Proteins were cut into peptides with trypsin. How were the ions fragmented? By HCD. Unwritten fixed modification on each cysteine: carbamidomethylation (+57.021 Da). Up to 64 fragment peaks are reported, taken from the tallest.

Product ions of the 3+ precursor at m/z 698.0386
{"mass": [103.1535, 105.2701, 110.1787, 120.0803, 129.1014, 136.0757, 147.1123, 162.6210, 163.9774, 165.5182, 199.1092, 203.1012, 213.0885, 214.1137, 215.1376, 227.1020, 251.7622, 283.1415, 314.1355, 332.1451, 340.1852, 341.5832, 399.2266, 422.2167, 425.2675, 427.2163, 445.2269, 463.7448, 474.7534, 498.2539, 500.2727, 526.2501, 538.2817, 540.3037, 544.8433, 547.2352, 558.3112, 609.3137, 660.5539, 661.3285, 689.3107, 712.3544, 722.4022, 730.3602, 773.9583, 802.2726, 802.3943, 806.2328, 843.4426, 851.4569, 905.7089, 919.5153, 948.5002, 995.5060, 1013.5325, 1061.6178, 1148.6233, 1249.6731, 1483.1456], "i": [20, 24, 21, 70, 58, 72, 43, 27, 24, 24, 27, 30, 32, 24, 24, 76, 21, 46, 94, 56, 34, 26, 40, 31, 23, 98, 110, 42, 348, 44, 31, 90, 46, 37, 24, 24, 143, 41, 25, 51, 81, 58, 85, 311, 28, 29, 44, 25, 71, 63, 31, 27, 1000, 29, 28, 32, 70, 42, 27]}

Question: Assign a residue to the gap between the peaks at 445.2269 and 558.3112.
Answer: Measured gap 113.0843 versus residue mass 113.0841: a match to leucine or isoleucine (L/I).

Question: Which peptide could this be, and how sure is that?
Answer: {"[+42.0106]-TSTILGDITSIPELADYIK": 0.99}

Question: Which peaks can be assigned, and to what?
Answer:
129.10,y1-18
136.08,immonium Y
147.11,y1
203.10,a2
213.09,b2-18
215.14,int. TI
227.10,int. PE
314.14,b3-18
332.15,b3
340.19,int. IPE
427.22,b4-18
445.23,b4
474.75,y8^2+
526.25,int. PELAD
538.28,y4
540.30,b5-18
558.31,b5
609.31,y5
689.31,int. PELADY
712.35,b7-18
722.40,y6
730.36,b7
843.44,b8
851.46,y7
948.50,y8
1148.62,y10
1249.67,y11

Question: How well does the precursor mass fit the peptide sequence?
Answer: The calculated m/z is 698.0402, so the error is -2.3 ppm.

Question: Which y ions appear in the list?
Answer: y1, y4, y5, y6, y7, y8, y10 and y11.